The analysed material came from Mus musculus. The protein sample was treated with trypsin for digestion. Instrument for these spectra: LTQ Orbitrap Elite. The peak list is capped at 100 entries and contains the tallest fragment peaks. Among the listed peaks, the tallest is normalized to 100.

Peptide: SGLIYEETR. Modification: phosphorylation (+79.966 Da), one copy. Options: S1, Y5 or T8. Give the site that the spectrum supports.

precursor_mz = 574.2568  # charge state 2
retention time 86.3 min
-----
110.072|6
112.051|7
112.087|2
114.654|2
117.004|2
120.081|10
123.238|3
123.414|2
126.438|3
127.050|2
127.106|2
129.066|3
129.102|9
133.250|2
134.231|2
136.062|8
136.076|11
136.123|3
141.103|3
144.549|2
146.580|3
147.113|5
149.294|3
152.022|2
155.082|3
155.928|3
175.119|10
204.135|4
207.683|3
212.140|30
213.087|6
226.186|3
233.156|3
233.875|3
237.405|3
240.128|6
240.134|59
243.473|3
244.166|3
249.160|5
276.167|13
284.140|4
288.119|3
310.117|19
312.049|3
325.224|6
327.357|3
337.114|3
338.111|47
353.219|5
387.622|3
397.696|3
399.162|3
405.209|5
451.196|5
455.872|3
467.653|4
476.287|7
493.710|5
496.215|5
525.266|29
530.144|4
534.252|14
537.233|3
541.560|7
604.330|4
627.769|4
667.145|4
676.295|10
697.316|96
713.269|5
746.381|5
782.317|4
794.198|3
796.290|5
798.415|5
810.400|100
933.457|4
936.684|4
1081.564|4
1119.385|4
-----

Position of the modification: S1. Written out: S(+79.97)GLIYEETR. The site that agrees with b3 at 338.111, y5 at 697.316 and y6 at 810.400 is S1 and not Y5. Placement on S1 fits b3 at 338.111, y5 at 697.316 and y6 at 810.400; placement on T8 does not.

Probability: 99%
Peak identities: [(112.087, "imm R-NH3"), (127.050, "b2-H3PO4"), (136.076, "imm Y"), (175.119, "y1"), (240.134, "b3-H3PO4"), (276.167, "y2"), (310.117, "a3"), (338.111, "b3"), (353.219, "b4-H3PO4"), (405.209, "y3"), (451.196, "b4"), (525.266, "precursor-H3PO4 2+"), (534.252, "y4"), (697.316, "y5"), (810.400, "y6")]